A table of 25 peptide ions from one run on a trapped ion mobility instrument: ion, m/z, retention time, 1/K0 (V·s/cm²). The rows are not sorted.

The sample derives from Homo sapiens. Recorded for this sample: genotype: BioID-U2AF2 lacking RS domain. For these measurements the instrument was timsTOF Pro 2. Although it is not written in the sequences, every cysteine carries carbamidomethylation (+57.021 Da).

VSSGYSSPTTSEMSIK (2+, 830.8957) RT 49.9 min; 1/K0 = 1.082
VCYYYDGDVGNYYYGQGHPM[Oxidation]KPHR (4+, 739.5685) RT 52.0 min; 1/K0 = 0.954
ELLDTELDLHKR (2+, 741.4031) RT 54.8 min; 1/K0 = 1.067
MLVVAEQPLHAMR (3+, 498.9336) RT 60.1 min; 1/K0 = 0.860
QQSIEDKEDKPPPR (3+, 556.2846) RT 26.0 min; 1/K0 = 0.898
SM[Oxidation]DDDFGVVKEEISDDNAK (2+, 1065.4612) RT 59.9 min; 1/K0 = 1.199
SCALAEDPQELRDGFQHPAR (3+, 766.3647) RT 51.3 min; 1/K0 = 0.985
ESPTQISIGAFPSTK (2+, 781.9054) RT 66.9 min; 1/K0 = 1.042
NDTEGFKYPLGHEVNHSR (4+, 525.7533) RT 38.7 min; 1/K0 = 0.835
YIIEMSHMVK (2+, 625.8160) RT 47.8 min; 1/K0 = 0.959
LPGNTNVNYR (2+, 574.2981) RT 37.4 min; 1/K0 = 0.931
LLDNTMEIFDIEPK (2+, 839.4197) RT 90.9 min; 1/K0 = 1.087
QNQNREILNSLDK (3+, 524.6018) RT 76.3 min; 1/K0 = 0.794
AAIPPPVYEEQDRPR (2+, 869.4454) RT 47.4 min; 1/K0 = 1.099
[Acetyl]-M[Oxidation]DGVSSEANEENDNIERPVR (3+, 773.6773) RT 50.1 min; 1/K0 = 1.007
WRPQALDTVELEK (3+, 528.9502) RT 60.8 min; 1/K0 = 0.845
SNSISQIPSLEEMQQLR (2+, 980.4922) RT 79.2 min; 1/K0 = 1.126
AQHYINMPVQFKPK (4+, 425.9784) RT 54.2 min; 1/K0 = 0.783
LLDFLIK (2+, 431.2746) RT 81.1 min; 1/K0 = 0.810
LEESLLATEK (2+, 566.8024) RT 52.3 min; 1/K0 = 0.932
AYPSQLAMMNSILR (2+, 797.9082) RT 83.8 min; 1/K0 = 1.068
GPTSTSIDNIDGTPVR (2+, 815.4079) RT 55.0 min; 1/K0 = 1.052
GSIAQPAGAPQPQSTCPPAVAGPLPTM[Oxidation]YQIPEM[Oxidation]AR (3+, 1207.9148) RT 76.6 min; 1/K0 = 1.137
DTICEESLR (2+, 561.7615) RT 42.1 min; 1/K0 = 0.905
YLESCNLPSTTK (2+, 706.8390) RT 45.9 min; 1/K0 = 0.992